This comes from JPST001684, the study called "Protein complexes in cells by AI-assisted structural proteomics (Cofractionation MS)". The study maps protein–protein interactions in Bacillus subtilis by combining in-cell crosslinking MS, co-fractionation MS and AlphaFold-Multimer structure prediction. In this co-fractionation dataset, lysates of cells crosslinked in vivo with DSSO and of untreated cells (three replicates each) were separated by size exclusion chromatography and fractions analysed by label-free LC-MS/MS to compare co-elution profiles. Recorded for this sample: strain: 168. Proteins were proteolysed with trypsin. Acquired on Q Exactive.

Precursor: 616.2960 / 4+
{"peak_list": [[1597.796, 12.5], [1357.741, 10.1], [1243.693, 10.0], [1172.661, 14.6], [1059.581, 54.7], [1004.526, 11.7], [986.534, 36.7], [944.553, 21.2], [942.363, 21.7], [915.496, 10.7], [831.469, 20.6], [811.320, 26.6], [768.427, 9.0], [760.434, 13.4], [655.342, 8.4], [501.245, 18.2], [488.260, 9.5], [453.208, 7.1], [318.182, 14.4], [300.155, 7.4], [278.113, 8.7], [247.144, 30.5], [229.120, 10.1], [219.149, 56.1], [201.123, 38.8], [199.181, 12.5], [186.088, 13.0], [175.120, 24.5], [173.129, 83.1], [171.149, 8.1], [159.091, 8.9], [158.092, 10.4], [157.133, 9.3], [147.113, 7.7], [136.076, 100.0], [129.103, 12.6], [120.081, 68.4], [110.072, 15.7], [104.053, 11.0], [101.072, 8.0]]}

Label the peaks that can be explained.
175.120 = y1 +R | 760.434 = y6 | 831.469 = y7 +A | 944.553 = y8 +L | 1059.581 = y9 +D | 1172.661 = y10 +I | 1243.693 = y11 +A | 1357.741 = y12 +N | 453.208 = b4 | 811.320 = b7 +NED | 942.363 = b8 +M | 158.092 = y1-NH3 | 186.088 = NA internal | 201.123 = EV-CO internal | 229.120 = EV internal | 278.113 = YN internal | 300.155 = AID internal | 104.053 = imm. M | 110.072 = imm. H | 136.076 = imm. Y

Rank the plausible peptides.
SEVHNEDMYNAIDLATNKLER [0.99]

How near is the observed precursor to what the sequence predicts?
Since the calculated m/z is 616.2959, the error works out to +0.2 ppm.

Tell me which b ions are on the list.
b4, b7 and b8.

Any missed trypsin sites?
The chain stayed uncut after K18, which makes 1.

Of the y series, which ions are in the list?
y1, y6, y7, y8, y9, y10, y11 and y12.